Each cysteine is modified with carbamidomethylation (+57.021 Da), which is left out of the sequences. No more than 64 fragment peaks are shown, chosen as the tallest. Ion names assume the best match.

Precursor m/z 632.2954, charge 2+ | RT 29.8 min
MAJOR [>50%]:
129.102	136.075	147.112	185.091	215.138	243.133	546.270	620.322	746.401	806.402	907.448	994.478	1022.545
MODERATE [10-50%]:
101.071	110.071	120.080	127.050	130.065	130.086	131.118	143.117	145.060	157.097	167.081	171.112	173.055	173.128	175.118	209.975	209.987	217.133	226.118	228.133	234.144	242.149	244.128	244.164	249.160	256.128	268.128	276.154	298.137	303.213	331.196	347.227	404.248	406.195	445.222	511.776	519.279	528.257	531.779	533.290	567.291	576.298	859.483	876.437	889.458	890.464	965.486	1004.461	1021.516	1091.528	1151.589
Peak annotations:
129.102,y1-H2O
130.086,y1-NH3
145.060,a2
147.112,y1
173.055,b2
347.227,y3
445.222,y4-NH3
533.290,y5
546.270,y10 2+
620.322,y6
806.402,y7
907.448,y8
994.478,y9
1091.528,y10
Best hit: GDPSTWSADTVK
Match confidence: 99%
Modified residues: none
Theoretical neutral mass: 1262.5779 Da
Error: -1.3 ppm
Matched intensity: 37%
Bonds covered: 8 of 11
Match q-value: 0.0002
Protein: Uncharacterized protein LOC116305227 (LOC116305227, A0A6P8IVF0)
Position in protein: 168-179

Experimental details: Source species: Actinia fragacea. Sample conditions: extract: SDT buffer protein extract, trypsin digest. Digestion was done with trypsin. Recorded on Q Exactive HF.